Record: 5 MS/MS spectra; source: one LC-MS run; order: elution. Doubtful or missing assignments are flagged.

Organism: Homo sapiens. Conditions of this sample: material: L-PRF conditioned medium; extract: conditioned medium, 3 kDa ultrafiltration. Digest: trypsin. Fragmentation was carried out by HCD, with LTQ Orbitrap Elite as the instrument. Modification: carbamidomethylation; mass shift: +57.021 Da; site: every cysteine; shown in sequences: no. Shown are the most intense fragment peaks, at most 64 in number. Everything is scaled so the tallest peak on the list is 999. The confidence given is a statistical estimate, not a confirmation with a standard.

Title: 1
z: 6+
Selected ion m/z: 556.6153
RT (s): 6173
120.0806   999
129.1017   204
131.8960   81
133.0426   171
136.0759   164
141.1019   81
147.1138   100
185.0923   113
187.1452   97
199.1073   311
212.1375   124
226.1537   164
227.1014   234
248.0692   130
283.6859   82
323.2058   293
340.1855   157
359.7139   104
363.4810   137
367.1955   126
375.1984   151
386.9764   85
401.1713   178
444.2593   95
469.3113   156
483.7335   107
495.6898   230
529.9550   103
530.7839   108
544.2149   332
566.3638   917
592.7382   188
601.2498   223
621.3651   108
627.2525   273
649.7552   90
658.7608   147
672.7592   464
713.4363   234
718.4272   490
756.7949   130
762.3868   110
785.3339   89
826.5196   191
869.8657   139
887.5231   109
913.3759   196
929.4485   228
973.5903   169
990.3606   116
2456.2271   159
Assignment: SCDKTHTCPPCPAPELLGGPSVFLFPPKPK (fairly high, 90%)
Mass error: +4.0 ppm
Bond coverage: 13 of 29
Residues the ladder does not order: S1-C2, D3-C8, P12-A13, P14-E15, L16-V22, P27-P29
Fragment ions: imm(F) (120.0806), y5+ (566.3638), b11++ (672.7592), b9++ (544.2149), PE-CO internal (199.1073), PPK internal (323.2058), y6+ (713.4363), PE internal (227.1014), b8++ (495.6898), y1-H2O+ (129.1017), y7+ (826.5196), b10++ (592.7382), imm(C(cam)) (133.0426), y8+ (973.5903), y2-H2O+ (226.1537), PEL internal (340.1855), y4+ (469.3113), b15++ (869.8657), b2+ (248.0692), b13++ (756.7949), b8+ (990.3606), PS internal (185.0923), y1+ (147.1138), y5++ (283.6859)

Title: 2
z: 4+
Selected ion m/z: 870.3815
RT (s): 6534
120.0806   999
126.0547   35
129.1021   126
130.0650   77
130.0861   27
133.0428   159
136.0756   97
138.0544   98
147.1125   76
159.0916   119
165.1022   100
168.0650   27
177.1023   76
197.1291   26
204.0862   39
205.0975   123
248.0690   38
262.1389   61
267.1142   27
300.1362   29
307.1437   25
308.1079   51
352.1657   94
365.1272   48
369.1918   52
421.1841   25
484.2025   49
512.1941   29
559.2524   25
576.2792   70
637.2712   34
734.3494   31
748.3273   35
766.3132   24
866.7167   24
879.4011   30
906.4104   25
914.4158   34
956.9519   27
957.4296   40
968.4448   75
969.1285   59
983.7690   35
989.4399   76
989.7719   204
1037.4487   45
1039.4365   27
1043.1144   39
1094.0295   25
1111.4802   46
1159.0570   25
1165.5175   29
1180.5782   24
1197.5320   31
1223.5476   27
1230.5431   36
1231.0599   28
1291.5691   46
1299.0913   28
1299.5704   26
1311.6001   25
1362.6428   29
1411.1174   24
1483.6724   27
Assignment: FGFCPM(+15.99)AAHEEICTTNEGVMYRIGDQWDK (low, 60%) or FGFCPMAAHEEICTTNEGVM(+15.99)YRIGDQWDK (very low, 25%)
Too few site-determining ions to place the modification firmly.
Species: Homo sapiens
Fragment ions, assuming the first: imm(F) (120.0806), y25+++ (989.7719), imm(C(cam)) (133.0428), y1-H2O+ (129.1021), b2+ (205.0975), imm(W) (159.0916), imm(Y) (136.0756), b3+ (352.1657), y1+ (147.1125), a2+ (177.1023), y4+ (576.2792), y2+ (262.1389), FC internal (308.1079), a4+ (484.2025), GFC internal (365.1272), b28+++ (1111.4802), y24+++ (957.4296), y26+++ (1043.1144), y6+ (748.3273), y12++ (734.3494), b4+ (512.1941), y1-NH3+ (130.0861), y16++ (956.9519), y15++ (906.4104), y10+ (1311.6001), y4-NH3+ (559.2524), y9+ (1180.5782)

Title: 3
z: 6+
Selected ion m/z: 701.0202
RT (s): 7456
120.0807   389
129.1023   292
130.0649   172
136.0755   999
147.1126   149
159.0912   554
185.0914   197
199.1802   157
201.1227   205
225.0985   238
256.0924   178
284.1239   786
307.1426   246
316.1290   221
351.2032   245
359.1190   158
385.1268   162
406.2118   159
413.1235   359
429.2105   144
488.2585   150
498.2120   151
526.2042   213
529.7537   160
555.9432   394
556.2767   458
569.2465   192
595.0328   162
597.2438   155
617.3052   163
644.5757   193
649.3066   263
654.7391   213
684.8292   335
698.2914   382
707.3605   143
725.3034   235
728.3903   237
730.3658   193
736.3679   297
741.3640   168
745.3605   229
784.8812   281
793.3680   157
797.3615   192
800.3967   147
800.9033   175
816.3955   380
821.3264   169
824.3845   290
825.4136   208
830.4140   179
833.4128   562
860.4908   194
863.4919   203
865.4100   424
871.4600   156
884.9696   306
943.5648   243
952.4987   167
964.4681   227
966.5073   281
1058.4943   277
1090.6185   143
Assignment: DCHLAQVPSHTVVARSMGGKEDLIWELLNQAQEHFGK (fairly high, 90%)
Mass error: +3.4 ppm
Bond coverage: 15 of 36
Species: Homo sapiens
Residues the ladder does not order: D1-H3, P8-L23, E26-L28, N29-Q30, F35-G36
Fragment ions: imm(W) (159.0912), imm(F) (120.0807), y7+ (816.3955), b3+ (413.1235), y1-H2O+ (129.1023), b7+ (824.3845), y9+ (1058.4943), y3+ (351.2032), b6+ (725.3034), y6+ (745.3605), b4+ (526.2042), a5+ (569.2465), b23+++ (830.4140), y13++ iso1 (800.9033), y5+ (617.3052), a3+ (385.1268), y9++ (529.7537), b5+ (597.2438), a4+ (498.2120), y4+ (488.2585), y1+ (147.1126), y13++ (800.3967), IWE internal (429.2105), y12++ (707.3605)

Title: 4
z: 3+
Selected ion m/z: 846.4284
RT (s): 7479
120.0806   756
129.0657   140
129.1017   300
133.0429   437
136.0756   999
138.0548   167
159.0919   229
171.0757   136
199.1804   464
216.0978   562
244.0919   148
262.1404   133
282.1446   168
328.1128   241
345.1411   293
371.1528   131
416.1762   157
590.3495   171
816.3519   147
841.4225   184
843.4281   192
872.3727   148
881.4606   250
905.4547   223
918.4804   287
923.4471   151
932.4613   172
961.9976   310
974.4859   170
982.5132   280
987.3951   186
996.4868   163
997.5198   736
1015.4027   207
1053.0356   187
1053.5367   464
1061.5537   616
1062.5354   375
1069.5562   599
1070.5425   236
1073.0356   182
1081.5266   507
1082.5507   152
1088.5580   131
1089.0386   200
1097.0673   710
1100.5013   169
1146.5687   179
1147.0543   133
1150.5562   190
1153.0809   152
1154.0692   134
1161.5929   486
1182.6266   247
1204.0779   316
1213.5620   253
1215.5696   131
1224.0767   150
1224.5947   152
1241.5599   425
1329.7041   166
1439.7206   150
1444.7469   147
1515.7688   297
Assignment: TNEAQAIETARAWTRLYAMNNI (fairly high, 90%)
Mass error: +5.6 ppm
Bond coverage: 7 of 21
Species: Homo sapiens
Residues the ladder does not order: T1-N2, E8-N20, N21-I22
Fragment ions: imm(Y) (136.0756), y17++ (997.5198), y19++ (1097.0673), y18++ (1061.5537), b2+ (216.0978), y20++ (1161.5929), y18-NH3++ iso1 (1053.5367), y16++ (961.9976), b3+ (345.1411), b3-NH3+ (328.1128), imm(W) (159.0919), y15++ (905.4547), y18-NH3++ (1053.0356), b15-H2O++ (841.4225), b20++ (1146.5687), b4+ (416.1762), y20-NH3++ (1153.0809), y19-NH3++ (1088.5580)

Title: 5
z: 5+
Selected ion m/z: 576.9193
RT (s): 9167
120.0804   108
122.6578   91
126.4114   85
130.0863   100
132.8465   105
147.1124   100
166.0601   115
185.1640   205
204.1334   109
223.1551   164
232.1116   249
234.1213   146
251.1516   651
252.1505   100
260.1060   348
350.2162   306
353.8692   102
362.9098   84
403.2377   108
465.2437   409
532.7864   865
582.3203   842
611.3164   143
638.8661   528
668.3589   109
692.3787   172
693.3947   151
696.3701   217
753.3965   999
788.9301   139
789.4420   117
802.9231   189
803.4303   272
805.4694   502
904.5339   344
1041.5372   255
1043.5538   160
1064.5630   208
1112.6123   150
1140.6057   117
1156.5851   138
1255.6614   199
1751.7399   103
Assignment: LHVDPENFRLLGNVLVCVLARNFGK (high, 98%)
Mass error: +0.3 ppm
Bond coverage: 14 of 24
Species: Homo sapiens
Residues the ladder does not order: L1-H2, P5-L10, L11-G12, A20-F23
Fragment ions: b13++ (753.3965), y9++ (532.7864), y10++ (582.3203), b2+ (251.1516), y11++ (638.8661), y7+ (805.4694), b4+ (465.2437), VC internal (260.1060), y8+ (904.5339), b3+ (350.2162), b14++ iso1 (803.4303), VC-CO internal (232.1116), b12++ (696.3701), y9+ (1064.5630), b14++ (802.9231), y6+ (692.3787), a2+ (223.1551), b10++ (611.3164), y2+ (204.1334), imm(F) (120.0804), y7++ (403.2377), y1-NH3+ (130.0863), y1+ (147.1124)